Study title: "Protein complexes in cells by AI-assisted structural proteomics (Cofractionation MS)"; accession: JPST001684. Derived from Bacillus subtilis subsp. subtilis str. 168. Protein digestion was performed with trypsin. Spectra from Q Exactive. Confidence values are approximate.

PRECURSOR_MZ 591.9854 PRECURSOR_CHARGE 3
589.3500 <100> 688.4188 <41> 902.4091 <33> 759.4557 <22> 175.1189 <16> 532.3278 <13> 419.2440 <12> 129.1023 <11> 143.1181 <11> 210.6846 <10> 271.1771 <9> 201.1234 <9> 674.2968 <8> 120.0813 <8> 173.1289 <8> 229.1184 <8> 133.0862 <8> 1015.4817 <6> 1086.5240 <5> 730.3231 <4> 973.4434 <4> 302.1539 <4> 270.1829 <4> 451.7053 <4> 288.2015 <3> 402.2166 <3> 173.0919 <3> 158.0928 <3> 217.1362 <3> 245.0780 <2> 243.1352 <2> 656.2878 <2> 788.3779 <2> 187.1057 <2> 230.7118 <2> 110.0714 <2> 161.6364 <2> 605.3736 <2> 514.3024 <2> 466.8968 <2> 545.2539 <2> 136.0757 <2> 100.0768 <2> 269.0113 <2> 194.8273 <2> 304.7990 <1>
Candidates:
* ATKEDEIDLAVGIMLR (0.99)
Modified residues: none
Chemical formula: C76H132N20O26S
Calculated mass: 1772.9342 Da
Species: Bacillus subtilis
Neutral mass: 1772.934 Da
Order not fixed by the main ion series: A1-T2, K3-D5, I7-D8
Ions assigned: y1-NH3 = 158.09, b2 = 173.09, y1 = 175.12, int(ID-CO) = 201.12, int(ID) = 229.12, int(EI) = 243.14, int(ED) = 245.08, int(VGI) = 270.18, y2-NH3 = 271.18, y2 = 288.20, int(GIM) = 302.15, y3-NH3 = 402.22, y3 = 419.24, b8(2+) = 451.71, y4 = 532.33, b5 = 545.25, y5 = 589.35, b6-H2O = 656.29, b6 = 674.30, y6 = 688.42, y7 = 759.46, b8 = 902.41, b9 = 1015.48, b10 = 1086.52